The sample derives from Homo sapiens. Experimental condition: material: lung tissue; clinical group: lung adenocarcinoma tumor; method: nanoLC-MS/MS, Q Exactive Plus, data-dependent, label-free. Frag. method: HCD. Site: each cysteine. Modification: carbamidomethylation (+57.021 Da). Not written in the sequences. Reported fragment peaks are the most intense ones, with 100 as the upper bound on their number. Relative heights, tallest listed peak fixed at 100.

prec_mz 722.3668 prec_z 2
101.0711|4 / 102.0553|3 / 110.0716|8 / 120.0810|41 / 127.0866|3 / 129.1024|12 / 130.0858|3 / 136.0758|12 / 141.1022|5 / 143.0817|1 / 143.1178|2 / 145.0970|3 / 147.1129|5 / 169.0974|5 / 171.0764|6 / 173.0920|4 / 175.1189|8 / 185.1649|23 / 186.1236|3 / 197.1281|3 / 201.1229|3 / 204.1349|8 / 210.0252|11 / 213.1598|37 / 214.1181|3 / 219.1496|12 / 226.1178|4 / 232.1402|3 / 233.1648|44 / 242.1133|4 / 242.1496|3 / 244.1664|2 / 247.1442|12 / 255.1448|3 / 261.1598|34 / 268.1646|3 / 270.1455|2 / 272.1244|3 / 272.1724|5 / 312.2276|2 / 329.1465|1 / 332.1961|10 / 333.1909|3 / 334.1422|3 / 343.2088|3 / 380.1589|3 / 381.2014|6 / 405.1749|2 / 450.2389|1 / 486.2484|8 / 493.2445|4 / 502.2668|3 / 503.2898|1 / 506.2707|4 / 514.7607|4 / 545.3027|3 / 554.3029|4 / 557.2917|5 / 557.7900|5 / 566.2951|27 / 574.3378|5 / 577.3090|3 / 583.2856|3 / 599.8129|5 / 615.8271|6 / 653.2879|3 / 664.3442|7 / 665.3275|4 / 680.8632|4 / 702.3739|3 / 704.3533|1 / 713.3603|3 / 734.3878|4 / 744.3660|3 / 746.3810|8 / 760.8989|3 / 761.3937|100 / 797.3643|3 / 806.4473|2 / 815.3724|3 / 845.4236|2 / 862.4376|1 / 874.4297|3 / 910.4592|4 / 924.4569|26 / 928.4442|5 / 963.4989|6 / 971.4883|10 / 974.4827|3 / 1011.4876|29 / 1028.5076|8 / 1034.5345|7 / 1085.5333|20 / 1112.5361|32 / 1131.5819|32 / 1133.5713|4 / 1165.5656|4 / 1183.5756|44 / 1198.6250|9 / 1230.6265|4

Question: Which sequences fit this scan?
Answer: FLATSYPSAYAPR (firm, 99%)

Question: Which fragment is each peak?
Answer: 120.0810 [imm. F], 136.0758 [imm. Y], 141.1022 [int. AP-CO], 145.0970 [int. AT-CO], 169.0974 [int. AP], 173.0920 [int. AT], 175.1189 [y1], 233.1648 [a2], 255.1448 [y2-NH3], 261.1598 [b2], 272.1724 [y2], 332.1961 [b3], 343.2088 [y3], 381.2014 [y7 2+], 502.2668 [b5-H2O], 506.2707 [y4], 577.3090 [y5], 583.2856 [y11-H2O 2+], 664.3442 [y6], 665.3275 [b6-H2O], 713.3603 [precursor-H2O 2+], 744.3660 [y7-NH3], 761.3937 [y7], 924.4569 [y8], 1011.4876 [y9], 1112.5361 [y10], 1165.5656 [y11-H2O], 1183.5756 [y11]

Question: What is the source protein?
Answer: HHIP-like protein 2 (HHIPL2, Q6UWX4), residues 579 to 591.